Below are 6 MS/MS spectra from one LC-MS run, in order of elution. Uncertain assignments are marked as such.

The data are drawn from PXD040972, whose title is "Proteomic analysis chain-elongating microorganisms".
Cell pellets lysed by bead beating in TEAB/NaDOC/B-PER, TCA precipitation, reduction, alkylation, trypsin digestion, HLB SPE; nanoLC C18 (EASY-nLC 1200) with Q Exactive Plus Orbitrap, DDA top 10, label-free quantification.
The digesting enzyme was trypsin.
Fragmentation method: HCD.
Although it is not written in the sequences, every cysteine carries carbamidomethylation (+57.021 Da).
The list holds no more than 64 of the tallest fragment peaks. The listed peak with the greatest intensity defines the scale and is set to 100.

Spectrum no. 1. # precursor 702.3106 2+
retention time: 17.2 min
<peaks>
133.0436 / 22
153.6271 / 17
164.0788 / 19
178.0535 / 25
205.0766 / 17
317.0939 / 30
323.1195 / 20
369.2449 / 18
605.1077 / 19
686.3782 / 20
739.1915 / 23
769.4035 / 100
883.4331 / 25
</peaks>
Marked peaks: {"y7": 769.4035, "y8 +N": 883.4331, "immonium C(cam)": 133.0436}
Peptide: SCCLNPATSTHR (tentative)

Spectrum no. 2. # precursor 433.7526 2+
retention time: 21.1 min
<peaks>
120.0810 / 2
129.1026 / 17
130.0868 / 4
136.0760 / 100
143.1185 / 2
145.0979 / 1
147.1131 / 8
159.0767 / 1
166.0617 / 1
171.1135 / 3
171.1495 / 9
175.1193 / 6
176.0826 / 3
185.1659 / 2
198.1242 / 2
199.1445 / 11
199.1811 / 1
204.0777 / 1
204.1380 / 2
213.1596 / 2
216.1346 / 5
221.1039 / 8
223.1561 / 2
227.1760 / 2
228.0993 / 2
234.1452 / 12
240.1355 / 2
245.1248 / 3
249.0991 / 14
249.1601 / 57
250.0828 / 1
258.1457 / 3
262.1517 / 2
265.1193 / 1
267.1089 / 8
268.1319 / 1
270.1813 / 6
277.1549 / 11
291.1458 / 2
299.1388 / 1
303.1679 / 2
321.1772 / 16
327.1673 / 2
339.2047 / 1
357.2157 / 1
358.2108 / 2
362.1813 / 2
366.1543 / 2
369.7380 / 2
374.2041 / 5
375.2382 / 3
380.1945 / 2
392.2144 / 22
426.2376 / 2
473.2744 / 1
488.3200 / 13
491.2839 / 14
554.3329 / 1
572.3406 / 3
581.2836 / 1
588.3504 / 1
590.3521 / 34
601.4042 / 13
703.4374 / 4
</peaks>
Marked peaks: {"y1 +K": 147.1131, "y2 +S": 234.1452, "y3 +S": 321.1772, "y4 +A": 392.2144, "y5 +V": 491.2839, "y6 +V": 590.3521, "y7 +I": 703.4374, "b2 +YI": 277.1549, "y1-18": 129.1026, "y1-17": 130.0868, "y2-18": 216.1346, "y3-18": 303.1679, "y4-18": 374.2041, "y5-18": 473.2744, "y6-18": 572.3406, "b3-18": 358.2108, "a2": 249.1601, "internal-VA-28": 143.1185, "internal-AS": 159.0767, "internal-VA": 171.1135, "internal-VV-28": 171.1495, "internal-IV-28": 185.1659, "internal-VV": 199.1445, "internal-IV": 213.1596, "internal-VAS-18": 240.1355, "internal-VAS": 258.1457, "internal-VVA": 270.1813, "internal-VVAS": 357.2157, "immonium Y": 136.0760}
Peptide: YIVVASSK (firm)
Modified residues: none; Intensity explained: 76%

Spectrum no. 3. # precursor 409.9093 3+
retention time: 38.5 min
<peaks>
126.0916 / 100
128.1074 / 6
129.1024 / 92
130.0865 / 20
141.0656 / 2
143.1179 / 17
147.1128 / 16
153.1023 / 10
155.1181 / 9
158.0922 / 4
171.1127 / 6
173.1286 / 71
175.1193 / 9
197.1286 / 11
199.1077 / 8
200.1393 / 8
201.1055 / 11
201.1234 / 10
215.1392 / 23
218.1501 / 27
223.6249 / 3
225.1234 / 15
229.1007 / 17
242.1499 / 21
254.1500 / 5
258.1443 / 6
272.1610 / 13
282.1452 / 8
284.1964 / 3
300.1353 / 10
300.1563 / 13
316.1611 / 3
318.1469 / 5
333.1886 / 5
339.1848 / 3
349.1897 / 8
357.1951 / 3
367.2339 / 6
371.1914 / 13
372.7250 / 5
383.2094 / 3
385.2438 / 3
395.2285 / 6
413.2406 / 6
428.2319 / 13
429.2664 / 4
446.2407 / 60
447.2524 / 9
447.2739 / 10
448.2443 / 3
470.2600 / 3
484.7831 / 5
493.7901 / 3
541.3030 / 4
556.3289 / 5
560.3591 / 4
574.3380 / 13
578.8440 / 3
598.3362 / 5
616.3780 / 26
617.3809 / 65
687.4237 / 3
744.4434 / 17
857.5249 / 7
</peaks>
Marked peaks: {"y1 +R": 175.1193, "y6": 687.4237, "y7 +G": 744.4434, "y7(2+)": 372.7250, "y8 +L": 857.5249, "y8(2+)": 429.2664, "y9(2+) +E": 493.7901, "b2 +QL": 242.1499, "b3 +E": 371.1914, "b5 +LG": 541.3030, "y1-17": 158.0922, "y9-18(2+)": 484.7831, "b2-17": 225.1234}
Peptide: QLELGRLTAAR (good)
Modified residues: none; Intensity explained: 12%

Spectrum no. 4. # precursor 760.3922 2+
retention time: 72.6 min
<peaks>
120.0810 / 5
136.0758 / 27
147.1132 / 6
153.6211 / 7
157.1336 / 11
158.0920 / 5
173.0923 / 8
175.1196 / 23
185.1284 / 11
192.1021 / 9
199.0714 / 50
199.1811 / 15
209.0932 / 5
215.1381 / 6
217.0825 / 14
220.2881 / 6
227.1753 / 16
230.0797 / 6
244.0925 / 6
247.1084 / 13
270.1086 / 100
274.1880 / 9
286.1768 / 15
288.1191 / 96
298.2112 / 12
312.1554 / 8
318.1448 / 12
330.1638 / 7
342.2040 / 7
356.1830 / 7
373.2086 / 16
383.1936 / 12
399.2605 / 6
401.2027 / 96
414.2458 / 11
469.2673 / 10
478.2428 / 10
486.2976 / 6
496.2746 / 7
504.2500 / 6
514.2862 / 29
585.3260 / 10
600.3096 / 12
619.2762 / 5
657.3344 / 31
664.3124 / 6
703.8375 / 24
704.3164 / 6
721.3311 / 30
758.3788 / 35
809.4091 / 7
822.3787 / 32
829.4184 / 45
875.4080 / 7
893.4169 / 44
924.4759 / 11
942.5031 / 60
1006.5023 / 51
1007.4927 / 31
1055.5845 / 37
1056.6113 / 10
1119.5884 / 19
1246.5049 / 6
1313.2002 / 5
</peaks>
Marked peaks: {"y1 +R": 175.1196, "y2 +V": 274.1880, "y4 +GM[Oxidation]": 478.2428, "y6 +GE": 664.3124, "y7 +G": 721.3311, "y8 +T": 822.3787, "y9 +A": 893.4169, "y10 +L": 1006.5023, "y11 +I": 1119.5884, "b2 +DT": 217.0825, "b3 +A": 288.1191, "b4 +L": 401.2027, "b5 +I": 514.2862, "y1-17": 158.0920, "y4-64": 414.2458, "y6-64": 600.3096, "y7-64": 657.3344, "y8-64": 758.3788, "y9-64": 829.4184, "y9-18": 875.4080, "y10-64": 942.5031, "y11-64": 1055.5845, "b2-18": 199.0714, "b3-18": 270.1086, "b4-18": 383.1936, "b5-18": 496.2746, "a4": 373.2086, "internal-AL-28": 157.1336, "internal-TA": 173.0923, "internal-AL": 185.1284, "internal-LI-28": 199.1811, "internal-LI": 227.1753, "internal-GGE": 244.0925, "internal-TAL": 286.1768, "internal-ALI": 298.2112, "internal-TALI": 399.2605}
Peptide: DTALILATGGEGM[Oxidation]VR (firm)
Modified residues: oxidation on M13; Intensity explained: 79%

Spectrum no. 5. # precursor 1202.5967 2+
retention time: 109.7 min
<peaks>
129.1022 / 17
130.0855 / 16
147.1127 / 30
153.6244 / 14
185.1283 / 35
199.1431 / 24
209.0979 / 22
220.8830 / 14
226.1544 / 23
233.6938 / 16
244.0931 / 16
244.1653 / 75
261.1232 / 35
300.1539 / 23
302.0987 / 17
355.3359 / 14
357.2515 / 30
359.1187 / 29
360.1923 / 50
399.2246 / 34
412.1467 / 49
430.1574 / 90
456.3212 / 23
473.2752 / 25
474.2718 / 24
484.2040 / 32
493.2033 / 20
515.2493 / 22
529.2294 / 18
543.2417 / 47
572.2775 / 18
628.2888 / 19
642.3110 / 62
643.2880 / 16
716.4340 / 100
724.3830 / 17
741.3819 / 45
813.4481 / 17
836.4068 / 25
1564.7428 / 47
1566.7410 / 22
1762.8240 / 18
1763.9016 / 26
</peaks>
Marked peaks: {"y1 +K": 147.1127, "y2 +P": 244.1653, "y3 +L": 357.2515, "y4 +V": 456.3212, "y6 +PY": 716.4340, "y15": 1564.7428, "b3 +AGD": 244.0931, "b5 +AD": 430.1574, "b6 +I": 543.2417, "b7 +V": 642.3110, "b8 +V": 741.3819, "y1-18": 129.1022, "y1-17": 130.0855, "y2-18": 226.1544, "b5-18": 412.1467, "a6": 515.2493, "internal-VV": 199.1431, "internal-PY": 261.1232, "internal-ADI": 300.1539, "internal-DAD": 302.0987, "internal-GDAD": 359.1187, "internal-PYV": 360.1923, "internal-ADIV": 399.2246, "internal-PYVL": 473.2752}
Peptide: AGDADIVVVGGMENMSAAPYVLPK (good)
Modified residues: none; Intensity explained: 71%

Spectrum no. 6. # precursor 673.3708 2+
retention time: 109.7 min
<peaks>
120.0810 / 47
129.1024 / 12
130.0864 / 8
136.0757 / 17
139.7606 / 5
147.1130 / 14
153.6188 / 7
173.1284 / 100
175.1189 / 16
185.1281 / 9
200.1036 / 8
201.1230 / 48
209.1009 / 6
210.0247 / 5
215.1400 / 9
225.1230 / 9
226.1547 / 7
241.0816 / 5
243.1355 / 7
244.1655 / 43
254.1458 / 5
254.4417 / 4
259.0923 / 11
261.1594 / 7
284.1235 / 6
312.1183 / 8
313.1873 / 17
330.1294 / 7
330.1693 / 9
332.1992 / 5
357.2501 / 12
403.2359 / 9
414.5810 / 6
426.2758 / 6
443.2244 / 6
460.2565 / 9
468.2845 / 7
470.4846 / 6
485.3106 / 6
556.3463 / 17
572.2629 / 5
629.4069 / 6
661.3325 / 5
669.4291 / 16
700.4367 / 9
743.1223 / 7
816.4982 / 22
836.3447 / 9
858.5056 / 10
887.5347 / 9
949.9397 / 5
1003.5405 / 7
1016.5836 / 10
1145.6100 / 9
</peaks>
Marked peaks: {"y1 +K": 147.1130, "y2 +P": 244.1655, "y3 +L": 357.2501, "y4 +Q": 485.3106, "y5 +A": 556.3463, "y6 +L": 669.4291, "y7 +F": 816.4982, "y8 +A": 887.5347, "y9 +E": 1016.5836, "b2 +SL": 201.1230, "b3 +E": 330.1693, "y1-18": 129.1024, "y1-17": 130.0864, "y2-18": 226.1547, "y4-17": 468.2845, "a2": 173.1284, "internal-LA": 185.1281, "internal-AQ": 200.1036, "internal-LE-28": 215.1400, "internal-LE-18": 225.1230, "internal-EE-18": 241.0816, "internal-LE": 243.1355, "internal-EE": 259.0923, "internal-FL": 261.1594, "internal-EEA-18": 312.1183, "internal-LAQ": 313.1873, "internal-EEA": 330.1294, "internal-AFL": 332.1992, "internal-AFLA": 403.2359, "internal-FLAQ": 460.2565, "immonium F": 120.0810}
Peptide: SLEEAFLAQLPK (firm)
Modified residues: none; Intensity explained: 75%